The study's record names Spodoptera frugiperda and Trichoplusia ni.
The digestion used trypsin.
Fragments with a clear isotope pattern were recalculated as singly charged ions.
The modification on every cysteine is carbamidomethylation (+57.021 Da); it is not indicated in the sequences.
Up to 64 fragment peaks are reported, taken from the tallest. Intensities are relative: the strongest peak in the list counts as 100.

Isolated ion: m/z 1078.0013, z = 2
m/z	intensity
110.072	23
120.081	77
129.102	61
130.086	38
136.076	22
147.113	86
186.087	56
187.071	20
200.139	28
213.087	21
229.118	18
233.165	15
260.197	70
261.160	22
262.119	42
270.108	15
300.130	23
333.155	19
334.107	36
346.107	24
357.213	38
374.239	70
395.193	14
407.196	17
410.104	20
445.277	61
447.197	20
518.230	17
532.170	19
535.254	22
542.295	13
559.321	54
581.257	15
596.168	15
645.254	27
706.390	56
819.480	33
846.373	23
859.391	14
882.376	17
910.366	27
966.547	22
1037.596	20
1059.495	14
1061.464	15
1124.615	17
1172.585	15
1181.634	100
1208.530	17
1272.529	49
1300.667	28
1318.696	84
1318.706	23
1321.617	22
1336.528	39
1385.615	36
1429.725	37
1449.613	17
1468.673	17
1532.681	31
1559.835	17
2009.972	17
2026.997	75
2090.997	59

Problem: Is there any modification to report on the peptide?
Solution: Yes, namely oxidation on M3 and oxidation on M4.

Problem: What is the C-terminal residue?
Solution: It is lysine (K).

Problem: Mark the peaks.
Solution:
ion	m/z
y1	147.113
y2	260.197
y3	374.239
y4	445.277
y5	559.321
y6	706.390
y7	819.480
y8	966.547
y10	1124.615
y11	1181.634
y12	1318.696
y14	1559.835
b2	187.071
b3	334.107
b5	596.168
b12	1336.528
b13	1449.613
y1-H2O	129.102
y1-NH3	130.086
y3-NH3	357.213
y5-NH3	542.295
y12-H2O	1300.667
y13-NH3	1429.725
b3-CH4SO	270.108
b5-CH4SO	532.170
b6-CH4SO	645.254
b12-CH4SO	1272.529
b13-CH4SO	1385.615
b14-CH4SO	1532.681
b16-H2O 2+	882.376
int(NA)	186.087
int(DL)	229.118
int(FL-CO)	233.165
int(FL)	261.160
int(FN)	262.119
int(NAN)	300.130
int(FNA)	333.155
int(M[Oxidation]M[Oxidation]D)	410.104
int(FNAN)	447.197
immonium H	110.072
immonium F	120.081

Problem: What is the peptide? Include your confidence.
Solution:
- GEM[Oxidation]M[Oxidation]DLQHGSAFLFNANIK (confidence 99%)